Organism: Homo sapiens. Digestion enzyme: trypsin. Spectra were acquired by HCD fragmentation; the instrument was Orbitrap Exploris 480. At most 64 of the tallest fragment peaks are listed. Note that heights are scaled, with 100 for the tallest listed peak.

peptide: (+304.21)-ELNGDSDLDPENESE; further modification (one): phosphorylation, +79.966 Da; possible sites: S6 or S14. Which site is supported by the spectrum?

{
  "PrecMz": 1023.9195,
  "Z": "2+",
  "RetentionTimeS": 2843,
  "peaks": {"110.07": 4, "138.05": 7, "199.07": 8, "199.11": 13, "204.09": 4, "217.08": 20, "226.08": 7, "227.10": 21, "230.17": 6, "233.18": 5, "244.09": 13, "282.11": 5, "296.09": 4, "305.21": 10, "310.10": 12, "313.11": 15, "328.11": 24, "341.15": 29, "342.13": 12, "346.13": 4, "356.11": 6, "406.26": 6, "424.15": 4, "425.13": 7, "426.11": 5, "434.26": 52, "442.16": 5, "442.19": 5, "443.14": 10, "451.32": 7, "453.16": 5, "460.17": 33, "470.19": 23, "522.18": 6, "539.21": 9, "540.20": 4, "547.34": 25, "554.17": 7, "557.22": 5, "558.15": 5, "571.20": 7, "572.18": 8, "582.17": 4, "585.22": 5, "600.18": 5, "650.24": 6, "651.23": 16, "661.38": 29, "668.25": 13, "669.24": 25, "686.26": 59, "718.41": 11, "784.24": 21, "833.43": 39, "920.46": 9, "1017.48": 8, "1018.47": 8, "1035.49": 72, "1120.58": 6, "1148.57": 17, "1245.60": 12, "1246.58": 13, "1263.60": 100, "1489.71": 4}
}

Looking at y6 at 784.24, b7 at 1035.49 and b9 at 1263.60, the match is with S14, not with S6. Modified at S14: (+304.21)-ELNGDSDLDPENES(+79.97)E.

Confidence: firm, 99%
Fragment ions:
199.11 int PE-28
217.08 y2-98
226.08 int EN-18
227.10 int PE
244.09 int EN
305.21 intact tag
341.15 int PEN
342.13 int DPE
346.13 y3-98
406.26 a1
434.26 b1
460.17 y4-98
470.19 int PENE
547.34 b2
558.15 y4
661.38 b3
686.26 y6-98
718.41 b4
784.24 y6
833.43 b5
920.46 b6
1017.48 b7-18
1018.47 b7-17
1035.49 b7
1120.58 a8
1148.57 b8
1245.60 b9-18
1246.58 b9-17
1263.60 b9
1489.71 b11